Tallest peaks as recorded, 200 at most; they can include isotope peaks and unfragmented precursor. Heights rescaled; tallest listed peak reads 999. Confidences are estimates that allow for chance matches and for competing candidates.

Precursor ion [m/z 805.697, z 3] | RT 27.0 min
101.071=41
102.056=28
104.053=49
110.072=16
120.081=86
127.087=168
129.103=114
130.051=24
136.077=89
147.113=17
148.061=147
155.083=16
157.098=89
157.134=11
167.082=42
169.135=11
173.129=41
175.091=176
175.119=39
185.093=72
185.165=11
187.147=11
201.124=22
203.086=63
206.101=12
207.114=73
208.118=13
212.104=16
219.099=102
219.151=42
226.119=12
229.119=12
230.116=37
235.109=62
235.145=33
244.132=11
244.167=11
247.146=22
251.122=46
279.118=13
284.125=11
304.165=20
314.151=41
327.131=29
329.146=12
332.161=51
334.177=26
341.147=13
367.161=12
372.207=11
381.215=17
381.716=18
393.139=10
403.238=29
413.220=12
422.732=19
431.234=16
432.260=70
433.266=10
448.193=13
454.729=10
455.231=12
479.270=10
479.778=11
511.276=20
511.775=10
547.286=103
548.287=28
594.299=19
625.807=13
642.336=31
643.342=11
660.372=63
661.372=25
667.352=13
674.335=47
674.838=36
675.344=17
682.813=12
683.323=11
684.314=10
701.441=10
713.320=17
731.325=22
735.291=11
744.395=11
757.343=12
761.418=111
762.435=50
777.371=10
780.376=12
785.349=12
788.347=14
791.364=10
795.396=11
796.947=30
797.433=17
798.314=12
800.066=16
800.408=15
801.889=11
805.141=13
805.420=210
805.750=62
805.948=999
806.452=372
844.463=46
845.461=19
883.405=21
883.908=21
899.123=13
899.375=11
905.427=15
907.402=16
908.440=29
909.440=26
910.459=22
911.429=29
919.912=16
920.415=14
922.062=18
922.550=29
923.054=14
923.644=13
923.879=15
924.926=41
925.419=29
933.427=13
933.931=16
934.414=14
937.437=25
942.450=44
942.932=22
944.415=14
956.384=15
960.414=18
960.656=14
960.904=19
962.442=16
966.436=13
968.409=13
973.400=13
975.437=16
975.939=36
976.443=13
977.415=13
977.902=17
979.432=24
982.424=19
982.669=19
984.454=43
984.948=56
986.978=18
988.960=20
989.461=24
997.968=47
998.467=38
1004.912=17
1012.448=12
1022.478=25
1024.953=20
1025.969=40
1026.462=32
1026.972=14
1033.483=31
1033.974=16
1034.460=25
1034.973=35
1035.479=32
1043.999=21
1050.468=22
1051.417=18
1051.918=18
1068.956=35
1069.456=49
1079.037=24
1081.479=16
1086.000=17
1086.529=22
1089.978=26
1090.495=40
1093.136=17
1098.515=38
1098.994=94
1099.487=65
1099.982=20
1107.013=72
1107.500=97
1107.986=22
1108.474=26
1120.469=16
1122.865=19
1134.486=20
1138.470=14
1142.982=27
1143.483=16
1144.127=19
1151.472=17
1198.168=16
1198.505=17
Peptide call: AMGGYDLRDAGKFMNGPGETQAE
Confidence in the match: fairly confident
Molecular formula: C101H155N29O36S2
Monoisotopic mass: 2414.0631 Da
Bonds covered: 12 of 22
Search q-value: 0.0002
From protein: Molybdopterin molybdenumtransferase (DEACI_1417, A0A8S0W7T0)
Protein's organism: Acididesulfobacillus acetoxydans
Precursor neutral mass: 2414.069 Da
Ions assigned:
y_1: 148.061
y_2: 219.099
y_7: 731.325
y_8: 788.347
y_13++: 683.323
y_21++: 1107.013
b_2: 203.086
b_9: 979.432
b_10: 1050.468
b_11: 1107.500
b_14++: 757.343
b_18++: 919.912
b_19++: 984.454
b_20++: 1034.973
b_21++: 1098.994
y_1-H2O: 130.051
y_3-H2O: 329.146
y_7-H2O: 713.320
y_21-NH3++: 1098.515
b_18-NH3++: 911.429
b_19-H2O++: 975.437
b_19-NH3++: 975.939
b_20-H2O++: 1025.969
b_21-H2O++: 1089.978
b_21-NH3++: 1090.495
a_2: 175.091
a_10: 1022.478
internal GPG: 212.104
internal PGE: 284.125
internal GPGE: 341.147
internal YDLR: 548.287
imm Q: 101.071
imm E: 102.056
imm M: 104.053
imm F: 120.081
imm Y: 136.077
b_18++ 13C: 920.415
b_19-NH3++ 13C: 976.443
b_19++ 13C: 984.948
b_20++ 13C: 1035.479
b_21++ 13C: 1099.487
b_21++ 13C2: 1099.982

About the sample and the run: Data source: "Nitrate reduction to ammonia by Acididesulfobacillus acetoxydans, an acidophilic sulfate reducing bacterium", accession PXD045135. This one is from Acididesulfobacillus acetoxydans. Conditions of this sample: strain: DSM 29876; material: cells; medium: anoxic basal medium with glycerol and yeast extract; time: mid-exponential phase; treatment: sulfate as electron acceptor (20 mM sulfate). Protein digestion was performed with trypsin. Fragmentation: HCD; instrument: Orbitrap Exploris 480.